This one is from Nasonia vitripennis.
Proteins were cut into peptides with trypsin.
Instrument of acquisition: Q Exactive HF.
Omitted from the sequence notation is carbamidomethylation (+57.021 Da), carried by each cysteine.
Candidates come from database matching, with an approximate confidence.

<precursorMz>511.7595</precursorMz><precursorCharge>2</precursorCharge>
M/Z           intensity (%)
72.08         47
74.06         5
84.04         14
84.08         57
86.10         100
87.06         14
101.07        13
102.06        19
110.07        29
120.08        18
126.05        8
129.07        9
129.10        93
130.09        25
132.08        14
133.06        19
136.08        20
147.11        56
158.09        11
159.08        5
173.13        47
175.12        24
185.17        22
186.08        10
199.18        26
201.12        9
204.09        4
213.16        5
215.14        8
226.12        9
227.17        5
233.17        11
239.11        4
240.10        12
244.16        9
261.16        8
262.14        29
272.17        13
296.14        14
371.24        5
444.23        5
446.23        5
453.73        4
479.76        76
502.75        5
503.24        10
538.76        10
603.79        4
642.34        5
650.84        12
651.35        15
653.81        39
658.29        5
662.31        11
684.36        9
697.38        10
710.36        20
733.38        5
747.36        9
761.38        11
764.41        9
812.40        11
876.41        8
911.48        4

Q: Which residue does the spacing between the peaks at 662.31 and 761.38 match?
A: The separation is 99.07, consistent with valine (V) at residue mass 99.07.

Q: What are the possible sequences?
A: RGVMM(ox)AVDK (probable, 90%); RGVM(ox)MAVDK (outside chance, 10%)
The peaks do not settle the modification site.

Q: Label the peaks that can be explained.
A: 72.08 imm(V), 84.08 imm(K-NH3), 129.10 y1-H2O, 130.09 y1-NH3, 147.11 y1, 262.14 y2, 296.14 b5++, 444.23 b4, 479.76 p-CH4SO++, 502.75 p-H2O++, 503.24 p-NH3++, 662.31 b6, 697.38 b7-CH4SO, 733.38 a7, 761.38 b7, 812.40 b8-CH4SO, 876.41 b8

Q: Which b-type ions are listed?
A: b4, b5, b6, b7 and b8.